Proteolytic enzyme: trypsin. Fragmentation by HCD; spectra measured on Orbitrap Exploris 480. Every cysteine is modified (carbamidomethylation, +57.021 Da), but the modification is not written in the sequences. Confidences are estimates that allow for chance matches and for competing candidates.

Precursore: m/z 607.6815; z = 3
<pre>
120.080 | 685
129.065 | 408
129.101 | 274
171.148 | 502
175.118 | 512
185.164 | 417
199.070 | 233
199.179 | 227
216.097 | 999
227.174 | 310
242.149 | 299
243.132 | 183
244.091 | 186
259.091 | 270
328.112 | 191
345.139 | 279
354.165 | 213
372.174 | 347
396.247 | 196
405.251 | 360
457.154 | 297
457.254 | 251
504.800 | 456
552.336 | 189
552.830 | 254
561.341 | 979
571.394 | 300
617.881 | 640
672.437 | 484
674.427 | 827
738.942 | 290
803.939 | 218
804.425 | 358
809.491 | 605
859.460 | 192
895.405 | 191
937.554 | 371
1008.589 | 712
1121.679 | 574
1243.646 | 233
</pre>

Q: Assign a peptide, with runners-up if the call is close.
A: TNEELIIAQHTLALVR
Conf.: 99%

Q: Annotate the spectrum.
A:
y1: 175.12
y5: 571.39
y6: 672.44
y7: 809.49
y7^2+: 405.25
y8: 937.55
y9: 1008.59
y9^2+: 504.80
y10: 1121.68
y10^2+: 561.34
y11^2+: 617.88
y12^2+: 674.43
y13^2+: 738.94
b2: 216.10
b3: 345.14
y7-18^2+: 396.25
y10-18^2+: 552.34
y10-17^2+: 552.83
b2-17: 199.07
b3-17: 328.11
b4-17: 457.15
internal LI-28: 199.18
internal LI: 227.17
internal EL: 243.13
internal NE: 244.09
internal EE: 259.09
internal EEL-18: 354.17
internal EEL: 372.17

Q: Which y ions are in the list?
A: y1, y5, y6, y7, y8, y9, y10, y11, y12 and y13.

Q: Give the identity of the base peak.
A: What appears at m/z 216.097 is b2, namely the first 2 residues (TN), charge 1+.

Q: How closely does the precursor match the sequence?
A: That is an error of +3.9 ppm, since the calculated m/z is 607.6791.

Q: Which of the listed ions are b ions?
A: b2 and b3.